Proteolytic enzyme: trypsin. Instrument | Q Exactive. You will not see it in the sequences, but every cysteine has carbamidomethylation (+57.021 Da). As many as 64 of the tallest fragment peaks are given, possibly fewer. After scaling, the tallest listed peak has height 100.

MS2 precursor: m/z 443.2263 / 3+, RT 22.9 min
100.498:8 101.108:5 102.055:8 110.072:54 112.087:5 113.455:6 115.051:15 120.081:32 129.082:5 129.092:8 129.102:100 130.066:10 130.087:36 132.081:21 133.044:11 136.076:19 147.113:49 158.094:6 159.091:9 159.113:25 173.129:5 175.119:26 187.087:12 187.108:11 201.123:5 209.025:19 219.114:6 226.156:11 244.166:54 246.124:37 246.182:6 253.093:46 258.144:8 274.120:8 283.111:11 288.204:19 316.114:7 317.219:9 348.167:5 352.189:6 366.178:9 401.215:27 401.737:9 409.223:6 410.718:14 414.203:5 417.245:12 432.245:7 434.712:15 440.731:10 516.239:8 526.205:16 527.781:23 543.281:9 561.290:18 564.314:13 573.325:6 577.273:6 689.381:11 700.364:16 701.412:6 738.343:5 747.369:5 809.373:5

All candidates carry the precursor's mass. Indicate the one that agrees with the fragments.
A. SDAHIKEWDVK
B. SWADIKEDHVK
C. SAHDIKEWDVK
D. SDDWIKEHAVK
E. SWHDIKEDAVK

E
Matched b and y ions stand at 3 for A, 4 for B, 2 for C, 4 for D and 11 for E.

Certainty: secure, 99%
Peak assignments:
K immonium 101.108
E immonium 102.055
H immonium 110.072
y1-H2O 129.102
y1-NH3 130.087
y1 147.113
W immonium 159.091
y3 2+ 159.113
a2 246.124
y2 246.182
b2 274.120
internal EDA 316.114
y3 317.219
y9 3+ 352.189
internal HDI 366.178
y7 2+ 401.737
y4 432.245
b4 526.205
y9 2+ 527.781
y5-H2O 543.281
y5 561.290
y6 689.381